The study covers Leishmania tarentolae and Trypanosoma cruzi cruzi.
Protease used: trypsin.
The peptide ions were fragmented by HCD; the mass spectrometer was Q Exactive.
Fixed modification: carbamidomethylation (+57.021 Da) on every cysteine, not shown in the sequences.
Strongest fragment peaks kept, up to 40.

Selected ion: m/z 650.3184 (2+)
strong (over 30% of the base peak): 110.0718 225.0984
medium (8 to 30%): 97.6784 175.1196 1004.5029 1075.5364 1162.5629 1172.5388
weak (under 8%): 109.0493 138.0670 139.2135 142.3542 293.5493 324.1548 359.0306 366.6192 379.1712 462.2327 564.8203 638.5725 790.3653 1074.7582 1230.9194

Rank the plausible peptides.
  HSATLQEATADR (99%)

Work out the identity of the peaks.
110.0718	H immonium
175.1196	y1
225.0984	b2
379.1712	b4-H2O
462.2327	y4
790.3653	y7
1004.5029	y9
1075.5364	y10
1162.5629	y11